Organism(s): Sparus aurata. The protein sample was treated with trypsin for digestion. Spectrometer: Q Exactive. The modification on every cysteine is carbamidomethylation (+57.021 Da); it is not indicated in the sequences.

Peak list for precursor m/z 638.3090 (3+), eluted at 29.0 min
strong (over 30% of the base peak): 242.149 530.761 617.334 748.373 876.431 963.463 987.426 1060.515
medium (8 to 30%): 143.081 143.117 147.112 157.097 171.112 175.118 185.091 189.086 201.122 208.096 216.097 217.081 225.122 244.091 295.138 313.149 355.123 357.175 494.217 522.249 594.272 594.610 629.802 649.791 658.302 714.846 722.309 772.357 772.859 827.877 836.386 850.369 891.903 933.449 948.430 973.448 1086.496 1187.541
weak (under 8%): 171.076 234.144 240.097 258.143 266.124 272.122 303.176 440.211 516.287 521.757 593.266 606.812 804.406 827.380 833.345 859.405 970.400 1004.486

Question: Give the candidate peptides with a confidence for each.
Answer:
1. LQQDLQTVHQENNSMK (confident, 99%)

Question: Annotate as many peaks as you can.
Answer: y1 (147.112), b2-NH3 (225.122), b2 (242.149), internal QDL (357.175), y8++ (494.217), y5 (593.266), y10++ (594.272), y11-NH3++ (649.791), y11++ (658.302), y12++ (714.846), y6 (722.309), y13++ (772.357), y13++ iso1 (772.859), y14-H2O++ (827.380), y14-NH3++ (827.877), y7-NH3 (833.345), y14++ (836.386), y7 (850.369), y15-NH3++ (891.903), y8-NH3 (970.400), y8 (987.426), y9 (1086.496), y10 (1187.541)

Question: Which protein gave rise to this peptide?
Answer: E3 ubiquitin protein ligase (RNF20, A0A671WVH7), residues 362 to 377.

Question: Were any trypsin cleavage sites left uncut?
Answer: The peptide contains none.

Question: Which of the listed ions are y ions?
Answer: y1, y5, y6, y7, y8, y9, y10, y11, y12, y13 and y14.